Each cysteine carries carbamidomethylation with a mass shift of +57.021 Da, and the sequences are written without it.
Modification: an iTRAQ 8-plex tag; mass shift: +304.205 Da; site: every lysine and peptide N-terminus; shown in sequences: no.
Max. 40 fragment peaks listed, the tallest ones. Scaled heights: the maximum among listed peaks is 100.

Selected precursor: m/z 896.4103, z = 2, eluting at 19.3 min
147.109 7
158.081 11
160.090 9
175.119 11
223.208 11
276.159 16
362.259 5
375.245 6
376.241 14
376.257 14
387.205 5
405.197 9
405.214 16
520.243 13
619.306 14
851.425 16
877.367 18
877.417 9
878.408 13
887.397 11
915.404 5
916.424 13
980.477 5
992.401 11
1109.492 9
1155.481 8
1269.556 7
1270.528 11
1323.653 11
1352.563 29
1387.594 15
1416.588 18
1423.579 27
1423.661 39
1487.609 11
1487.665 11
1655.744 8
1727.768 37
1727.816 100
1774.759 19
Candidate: AM[+15.9949]NYDEEVDETR
Reliability: almost certain
PTMs: oxidation on M2
Matched intensity: 27%
Cleavages seen: 8 of 11
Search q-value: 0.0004
Source protein: Titin (TTN, A0ABI8A553)
Position in protein: 33364-33375
Taxon: Felis catus
Neutral mass: 1790.806 Da
Matched peaks: {"y11-CH4SO": 1352.563, "b5-CH4SO": 851.425, "y3": 405.214, "b9": 1387.594, "b1": 376.257, "y5": 619.306, "y4": 520.243, "prec-H2O²⁺": 887.397, "y8": 992.401, "y1": 175.119, "y9": 1155.481, "y3-H2O": 387.205, "b5": 915.404}

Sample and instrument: Organism(s): Felis catus. The sample: time: 7 days post-infection. The protease used was trypsin. Data were collected on TripleTOF 5600.